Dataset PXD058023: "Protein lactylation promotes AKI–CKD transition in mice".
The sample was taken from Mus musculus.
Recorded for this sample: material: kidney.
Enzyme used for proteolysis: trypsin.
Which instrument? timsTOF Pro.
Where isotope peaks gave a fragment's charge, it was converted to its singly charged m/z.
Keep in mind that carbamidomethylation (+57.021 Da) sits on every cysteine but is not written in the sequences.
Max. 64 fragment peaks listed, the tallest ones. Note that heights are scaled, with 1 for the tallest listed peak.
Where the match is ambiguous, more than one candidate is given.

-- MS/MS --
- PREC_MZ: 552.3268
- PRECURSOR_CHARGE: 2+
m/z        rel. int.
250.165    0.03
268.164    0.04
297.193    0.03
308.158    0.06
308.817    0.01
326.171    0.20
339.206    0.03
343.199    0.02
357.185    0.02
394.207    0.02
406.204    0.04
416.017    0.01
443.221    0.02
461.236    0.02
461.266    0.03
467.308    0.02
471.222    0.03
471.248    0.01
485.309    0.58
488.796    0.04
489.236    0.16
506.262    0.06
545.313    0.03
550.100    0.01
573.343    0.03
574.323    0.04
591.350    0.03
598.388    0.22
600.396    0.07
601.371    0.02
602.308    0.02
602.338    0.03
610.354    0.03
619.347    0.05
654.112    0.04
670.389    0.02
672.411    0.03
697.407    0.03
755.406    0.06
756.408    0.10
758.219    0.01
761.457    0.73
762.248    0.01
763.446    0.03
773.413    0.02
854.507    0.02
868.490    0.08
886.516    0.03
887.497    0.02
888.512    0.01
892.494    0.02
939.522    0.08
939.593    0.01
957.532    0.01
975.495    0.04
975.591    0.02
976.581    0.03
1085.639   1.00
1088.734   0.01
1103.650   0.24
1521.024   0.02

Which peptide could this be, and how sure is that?
QK(hib)YLPGLAK (strong)

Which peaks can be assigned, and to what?
268.16 -> internal LPG, 326.17 -> b2-17, 339.21 -> internal PGLA, 343.20 -> b2, 485.31 -> y5, 489.24 -> b3-17, 506.26 -> b3, 591.35 -> a4, 598.39 -> y6, 619.35 -> b4, 755.41 -> b6-18, 761.46 -> y7, 773.41 -> b6, 868.49 -> b7-18, 886.52 -> b7, 939.52 -> b8-18, 957.53 -> b8, 975.59 -> y8, 1103.65 -> parent

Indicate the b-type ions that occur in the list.
b2, b3, b4, b6, b7 and b8.

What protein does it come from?
Glutaryl-CoA dehydrogenase, mitochondrial (Gcdh, Q60759), residues 162 to 170.

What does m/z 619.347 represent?
The ion at m/z 619.347 is b4, corresponding to the first 4 residues (QKYL), charge 1+.